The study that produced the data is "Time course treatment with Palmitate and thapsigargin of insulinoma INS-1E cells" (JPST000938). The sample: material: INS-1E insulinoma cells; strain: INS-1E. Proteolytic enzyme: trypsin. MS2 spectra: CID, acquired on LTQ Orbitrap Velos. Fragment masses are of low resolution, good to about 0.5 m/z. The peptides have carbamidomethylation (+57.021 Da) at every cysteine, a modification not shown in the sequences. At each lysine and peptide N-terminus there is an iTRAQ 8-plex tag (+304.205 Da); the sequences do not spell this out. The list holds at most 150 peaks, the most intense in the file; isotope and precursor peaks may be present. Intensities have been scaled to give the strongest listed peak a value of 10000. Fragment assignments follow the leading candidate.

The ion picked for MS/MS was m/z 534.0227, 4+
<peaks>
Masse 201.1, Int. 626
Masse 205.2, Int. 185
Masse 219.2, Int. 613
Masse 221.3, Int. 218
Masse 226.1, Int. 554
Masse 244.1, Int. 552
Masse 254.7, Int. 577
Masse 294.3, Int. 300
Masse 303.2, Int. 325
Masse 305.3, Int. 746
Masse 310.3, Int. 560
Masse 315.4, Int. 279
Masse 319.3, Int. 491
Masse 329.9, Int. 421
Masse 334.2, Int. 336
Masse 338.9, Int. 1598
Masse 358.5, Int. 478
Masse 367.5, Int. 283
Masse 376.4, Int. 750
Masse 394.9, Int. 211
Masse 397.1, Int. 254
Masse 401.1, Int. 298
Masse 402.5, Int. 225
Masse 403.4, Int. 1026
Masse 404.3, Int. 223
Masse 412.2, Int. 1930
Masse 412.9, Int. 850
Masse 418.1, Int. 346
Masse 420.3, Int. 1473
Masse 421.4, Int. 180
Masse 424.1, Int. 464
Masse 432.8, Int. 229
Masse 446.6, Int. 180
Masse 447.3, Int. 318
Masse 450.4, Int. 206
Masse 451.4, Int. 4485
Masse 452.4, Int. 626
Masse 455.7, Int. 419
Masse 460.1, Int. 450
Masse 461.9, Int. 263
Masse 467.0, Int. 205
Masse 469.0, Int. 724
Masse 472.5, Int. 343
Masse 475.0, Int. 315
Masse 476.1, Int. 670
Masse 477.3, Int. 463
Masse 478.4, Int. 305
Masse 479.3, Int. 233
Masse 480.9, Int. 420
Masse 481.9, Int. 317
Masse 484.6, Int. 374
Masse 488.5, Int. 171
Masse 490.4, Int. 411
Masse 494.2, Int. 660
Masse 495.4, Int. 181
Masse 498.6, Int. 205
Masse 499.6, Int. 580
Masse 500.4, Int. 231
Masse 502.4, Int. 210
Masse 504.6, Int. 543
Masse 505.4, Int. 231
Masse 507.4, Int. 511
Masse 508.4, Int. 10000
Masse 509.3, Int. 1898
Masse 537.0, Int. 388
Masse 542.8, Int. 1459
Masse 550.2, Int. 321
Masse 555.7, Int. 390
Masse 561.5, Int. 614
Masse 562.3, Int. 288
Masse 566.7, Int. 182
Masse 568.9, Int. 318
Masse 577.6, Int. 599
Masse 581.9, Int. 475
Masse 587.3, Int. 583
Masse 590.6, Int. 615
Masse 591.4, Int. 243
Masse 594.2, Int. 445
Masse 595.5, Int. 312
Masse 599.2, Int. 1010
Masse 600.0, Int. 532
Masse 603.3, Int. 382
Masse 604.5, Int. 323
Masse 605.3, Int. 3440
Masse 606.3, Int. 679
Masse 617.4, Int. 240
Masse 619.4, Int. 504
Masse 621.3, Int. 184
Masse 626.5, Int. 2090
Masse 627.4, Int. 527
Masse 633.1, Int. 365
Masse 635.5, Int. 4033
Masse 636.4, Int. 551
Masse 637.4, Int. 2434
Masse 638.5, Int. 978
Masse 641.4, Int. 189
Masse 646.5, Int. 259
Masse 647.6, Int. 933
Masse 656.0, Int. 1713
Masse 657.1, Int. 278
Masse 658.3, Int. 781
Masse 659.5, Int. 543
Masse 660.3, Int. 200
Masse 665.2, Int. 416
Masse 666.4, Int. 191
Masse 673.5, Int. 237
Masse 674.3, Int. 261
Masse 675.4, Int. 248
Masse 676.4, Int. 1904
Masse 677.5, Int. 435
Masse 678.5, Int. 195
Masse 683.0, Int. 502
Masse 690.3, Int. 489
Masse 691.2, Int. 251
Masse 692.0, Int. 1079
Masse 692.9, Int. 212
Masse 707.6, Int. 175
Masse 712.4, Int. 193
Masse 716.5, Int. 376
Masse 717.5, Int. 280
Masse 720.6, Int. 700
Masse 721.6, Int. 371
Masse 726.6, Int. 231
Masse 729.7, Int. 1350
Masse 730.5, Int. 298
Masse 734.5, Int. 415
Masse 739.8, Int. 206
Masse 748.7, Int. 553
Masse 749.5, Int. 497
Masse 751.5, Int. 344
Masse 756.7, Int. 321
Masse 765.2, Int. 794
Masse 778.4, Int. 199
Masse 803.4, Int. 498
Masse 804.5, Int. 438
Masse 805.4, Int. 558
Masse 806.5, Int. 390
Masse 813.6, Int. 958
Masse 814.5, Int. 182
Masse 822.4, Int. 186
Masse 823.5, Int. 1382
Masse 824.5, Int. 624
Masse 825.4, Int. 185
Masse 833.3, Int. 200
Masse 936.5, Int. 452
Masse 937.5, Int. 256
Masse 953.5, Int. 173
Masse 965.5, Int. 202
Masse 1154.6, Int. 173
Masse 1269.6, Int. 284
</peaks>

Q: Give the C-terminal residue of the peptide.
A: It is lysine (K).

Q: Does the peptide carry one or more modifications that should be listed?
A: Yes, the following: oxidation on M5 and dioxidation on W7.

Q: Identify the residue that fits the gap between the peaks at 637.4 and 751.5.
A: It works out to 114.1, which fits asparagine (N) (residue mass 114.0).

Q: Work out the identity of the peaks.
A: y1 at 451.4, y2 at 508.4, y3 at 637.4, y4 at 751.5, y7(2+) at 599.2, y8(2+) at 656.0, y9(2+) at 729.7, b1 at 420.3, b3 at 605.3, b4 at 676.4, b4(2+) at 338.9, b5 at 823.5, b5(2+) at 412.2, b6 at 936.5, b7 at 1154.6, b8 at 1269.6, b8(2+) at 635.5, b9(2+) at 692.0, b11(2+) at 813.6, b8-H2O(2+) at 626.5, b1+i at 421.4, y1+i at 452.4, y2+i at 509.3, b3+i at 606.3, y3+i at 638.5, b4+i at 677.5, b5+i at 824.5, b6+i at 937.5

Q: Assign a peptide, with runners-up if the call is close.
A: DGQAM[Oxidation]LW[Dioxidation]DLNEGK (prob. 0.90)

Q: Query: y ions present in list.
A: y1, y2, y3, y4, y7, y8 and y9.

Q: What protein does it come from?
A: Small ribosomal subunit protein RACK1 (Rack1, P63245, Rattus norvegicus), residues 213 to 225 (not unique: other genes encoding it, 1).

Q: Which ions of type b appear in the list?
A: b1, b3, b4, b5, b6, b7, b8, b9 and b11.

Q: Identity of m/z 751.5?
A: The ion y4 accounts for m/z 751.5: the last 4 residues (NEGK), charge 1+.